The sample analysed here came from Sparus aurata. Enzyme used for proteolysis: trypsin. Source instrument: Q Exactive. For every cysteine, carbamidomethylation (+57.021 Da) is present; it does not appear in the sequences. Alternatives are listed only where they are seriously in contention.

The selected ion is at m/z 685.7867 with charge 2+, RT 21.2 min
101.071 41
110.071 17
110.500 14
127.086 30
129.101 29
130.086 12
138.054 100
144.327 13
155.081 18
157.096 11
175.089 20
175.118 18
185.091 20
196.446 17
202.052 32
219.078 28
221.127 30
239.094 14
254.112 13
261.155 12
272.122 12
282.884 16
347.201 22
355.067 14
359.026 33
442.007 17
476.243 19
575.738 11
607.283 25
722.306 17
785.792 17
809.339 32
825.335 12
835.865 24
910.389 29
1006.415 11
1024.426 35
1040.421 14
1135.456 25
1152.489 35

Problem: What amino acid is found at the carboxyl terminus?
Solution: Arginine (R).

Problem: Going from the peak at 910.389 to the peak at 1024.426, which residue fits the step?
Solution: The two peaks differ by 114.037; this matches asparagine (N), residue mass 114.043.

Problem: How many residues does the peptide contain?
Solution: 12 amino acid residues.

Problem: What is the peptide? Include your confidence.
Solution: {"AM(ox)QNTSDMETAR": 0.99}

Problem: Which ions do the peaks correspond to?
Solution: Imm-Q (101.071), b2-64 (155.081), y1 (175.118), b2 (219.078), y3 (347.201), y4 (476.243), y5 (607.283), y6 (722.306), y7 (809.339), y8 (910.389), y9-18 (1006.415), y9 (1024.426), y10-17 (1135.456), y10 (1152.489)

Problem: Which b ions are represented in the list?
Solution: b2.

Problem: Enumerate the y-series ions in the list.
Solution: y1, y3, y4, y5, y6, y7, y8, y9 and y10.

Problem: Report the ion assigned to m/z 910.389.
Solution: m/z 910.389 is identified as y8, representing the last 8 residues (TSDMETAR), charge 1+.